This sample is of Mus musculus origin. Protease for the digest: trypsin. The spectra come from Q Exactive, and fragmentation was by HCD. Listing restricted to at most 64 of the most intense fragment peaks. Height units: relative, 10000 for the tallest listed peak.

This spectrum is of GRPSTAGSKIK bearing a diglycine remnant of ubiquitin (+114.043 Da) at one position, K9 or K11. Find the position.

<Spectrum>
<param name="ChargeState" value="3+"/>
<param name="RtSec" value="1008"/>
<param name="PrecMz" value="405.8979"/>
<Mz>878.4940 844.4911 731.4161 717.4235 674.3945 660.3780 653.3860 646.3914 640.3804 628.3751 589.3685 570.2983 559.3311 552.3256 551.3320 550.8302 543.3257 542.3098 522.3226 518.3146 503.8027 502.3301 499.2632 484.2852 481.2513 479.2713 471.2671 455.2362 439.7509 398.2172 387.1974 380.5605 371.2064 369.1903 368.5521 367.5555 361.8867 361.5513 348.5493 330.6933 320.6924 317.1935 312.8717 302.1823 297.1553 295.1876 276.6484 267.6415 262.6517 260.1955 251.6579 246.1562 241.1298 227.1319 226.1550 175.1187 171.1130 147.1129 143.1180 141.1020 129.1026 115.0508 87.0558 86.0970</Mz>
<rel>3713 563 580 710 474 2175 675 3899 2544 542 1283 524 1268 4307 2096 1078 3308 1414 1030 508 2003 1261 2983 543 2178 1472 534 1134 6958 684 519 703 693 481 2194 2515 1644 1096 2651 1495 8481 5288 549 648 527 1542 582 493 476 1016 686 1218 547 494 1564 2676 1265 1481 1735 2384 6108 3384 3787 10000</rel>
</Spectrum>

Fits K9, not K11: y1 at 147.1129 and y2 at 260.1955. Answer: K9 (GRPSTAGSK[GG]IK).

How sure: very strong, 99%
Ions assigned: 86.0970 L/I immonium, 129.1026 y1-H2O, 147.1129 y1, 241.1298 b5-H2O 2+, 260.1955 y2, 276.6484 b6-H2O 2+, 295.1876 y4 2+, 369.1903 int(GSK[GG]-H2O), 387.1974 int(GSK[GG]), 398.2172 b4, 471.2671 a5, 481.2513 b5-H2O, 499.2632 b5, 502.3301 y3, 570.2983 b6, 589.3685 y4, 628.3751 y5-H2O, 646.3914 y5, 717.4235 y6